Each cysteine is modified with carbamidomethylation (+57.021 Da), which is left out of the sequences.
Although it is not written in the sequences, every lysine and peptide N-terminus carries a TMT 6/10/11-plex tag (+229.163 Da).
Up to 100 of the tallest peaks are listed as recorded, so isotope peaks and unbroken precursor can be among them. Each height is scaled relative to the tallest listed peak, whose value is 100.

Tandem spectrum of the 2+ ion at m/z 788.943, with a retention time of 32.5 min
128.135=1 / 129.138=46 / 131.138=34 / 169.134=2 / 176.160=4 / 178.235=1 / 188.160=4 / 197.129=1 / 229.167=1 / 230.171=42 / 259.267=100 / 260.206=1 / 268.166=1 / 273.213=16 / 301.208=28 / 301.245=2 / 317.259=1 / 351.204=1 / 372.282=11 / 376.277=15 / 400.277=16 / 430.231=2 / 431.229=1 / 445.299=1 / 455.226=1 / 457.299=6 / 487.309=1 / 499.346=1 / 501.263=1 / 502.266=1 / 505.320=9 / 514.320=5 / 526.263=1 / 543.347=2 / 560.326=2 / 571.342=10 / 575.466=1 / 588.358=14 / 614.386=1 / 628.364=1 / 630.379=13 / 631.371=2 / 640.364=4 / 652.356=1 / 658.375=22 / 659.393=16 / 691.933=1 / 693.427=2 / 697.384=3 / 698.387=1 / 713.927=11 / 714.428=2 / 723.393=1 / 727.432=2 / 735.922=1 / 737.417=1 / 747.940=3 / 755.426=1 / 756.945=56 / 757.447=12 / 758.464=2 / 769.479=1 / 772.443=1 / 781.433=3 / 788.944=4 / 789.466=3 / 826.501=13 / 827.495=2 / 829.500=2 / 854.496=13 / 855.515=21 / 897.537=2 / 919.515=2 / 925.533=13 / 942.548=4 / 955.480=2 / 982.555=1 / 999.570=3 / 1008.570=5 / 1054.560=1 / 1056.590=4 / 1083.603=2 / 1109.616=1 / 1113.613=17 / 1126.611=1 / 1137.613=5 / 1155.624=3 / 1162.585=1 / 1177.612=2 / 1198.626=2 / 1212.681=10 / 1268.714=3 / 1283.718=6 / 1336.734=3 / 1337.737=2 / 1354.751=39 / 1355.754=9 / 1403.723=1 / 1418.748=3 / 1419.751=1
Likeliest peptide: AVGGGSPVAM(ox)EK, 99%
Modified residues: oxidation on M10
Matched intensity: 67%
Cleavages seen: 11 of 11
From protein: Glutamate-1-semialdehyde 2,1-aminomutase 2 (gsaB, P71084)
Residues: 29-40
Protein's organism: Bacillus subtilis
Order not fixed by the main ion series: none
Interpreted peaks: y1 (376.277); y2 (505.320); y3 (652.356); y4 (723.393); y6 (919.515); y10 (1177.612); b1 (301.208); b2 (400.277); b3 (457.299); b4 (514.320); b5 (571.342); b6 (658.375); b7 (755.426); b8 (854.496); b9 (925.533); y2-H2O (487.309); y3-CH4SO (588.358); y4-CH4SO (659.393); y5-CH4SO (758.464); y6-CH4SO (855.515); y7-CH4SO (942.548); y8-CH4SO (999.570); y9-CH4SO (1056.590); y10-CH4SO (1113.613); y11-CH4SO (1212.681); b6-H2O (640.364); b7-H2O (737.417); b10-CH4SO (1008.570); b10-H2O (1054.560); b11-CH4SO (1137.613); a1 (273.213); a2 (372.282); a5 (543.347); a6 (630.379); a7 (727.432); a8 (826.501); a9 (897.537); p-CH4SO^2 (756.945); p^2 (788.944); PVA internal (268.166); whole tag (230.171); reporter ion (128.135); reporter ion (129.138); reporter ion (131.138); p-CH4SO^2 13C (757.447)

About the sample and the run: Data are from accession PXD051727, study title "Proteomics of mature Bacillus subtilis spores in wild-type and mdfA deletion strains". Biological source: Bacillus subtilis PY79. The sample: strain: PY79; material: mature spores; extract: high pH reversed-phase peptide fraction; fraction: 4. The proteins underwent trypsin digestion. The mass spectrometer used for acquisition was Orbitrap Fusion.